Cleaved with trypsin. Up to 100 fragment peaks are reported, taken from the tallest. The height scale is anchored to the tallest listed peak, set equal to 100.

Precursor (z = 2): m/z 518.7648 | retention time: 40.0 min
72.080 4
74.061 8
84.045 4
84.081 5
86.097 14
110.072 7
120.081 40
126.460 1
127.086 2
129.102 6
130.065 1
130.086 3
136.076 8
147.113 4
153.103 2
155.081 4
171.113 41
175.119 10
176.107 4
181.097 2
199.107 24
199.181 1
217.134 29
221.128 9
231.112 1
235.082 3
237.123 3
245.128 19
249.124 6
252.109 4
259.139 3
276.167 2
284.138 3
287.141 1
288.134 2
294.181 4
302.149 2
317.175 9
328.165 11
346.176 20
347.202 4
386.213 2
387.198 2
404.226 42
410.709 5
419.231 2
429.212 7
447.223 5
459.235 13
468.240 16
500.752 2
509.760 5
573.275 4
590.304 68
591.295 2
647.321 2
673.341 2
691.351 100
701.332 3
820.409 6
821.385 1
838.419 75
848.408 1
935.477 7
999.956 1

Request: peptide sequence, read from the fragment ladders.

Since the precursor at m/z 518.7648 has charge 2+, its neutral mass is 1035.515 Da.

y ladder from the C-terminus, baseline water + proton = 19.018:
y1 175.119: +156.101 = R
y2 276.167: +101.048 = T
y3 347.202: +71.035 = A
y4 404.226: +57.024 = G
y5 590.304: +186.078 = W
y6 691.351: +101.047 = T
y7 838.419: +147.068 = F
y8 935.477: +97.058 = P
Final y -> MH+: 101.05 = T

From the N-terminus, the b series, with one proton (1.007) as its origin:
b2 199.107: +198.100 = possibly P + T (order not shown)
b3 346.176: +147.069 = F
b4 447.223: +101.047 = T

The sequence assigned to this spectrum is TPFTWGATR, and its computed mass is 1035.514 Da.

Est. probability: 0.99
Explained peaks:
  74.061 a1
  120.081 imm(F)
  171.113 a2
  175.119 y1
  181.097 b2-18
  199.107 b2
  217.134 int PF-28
  221.128 int FT-28
  231.112 int FT-18
  245.128 int PF
  249.124 int FT
  259.139 y2-17
  276.167 y2
  287.141 y5-17^2
  288.134 int TW
  328.165 b3-18
  346.176 b3
  347.202 y3
  386.213 y4-18
  387.198 y4-17
  404.226 y4
  410.709 y7-18^2
  419.231 a4
  429.212 b4-18
  447.223 b4
  459.235 y8-18^2
  468.240 y8^2
  509.760 prec-18^2
  573.275 y5-17
  590.304 y5
  673.341 y6-18
  691.351 y6
  820.409 y7-18
  821.385 y7-17
  838.419 y7
  935.477 y8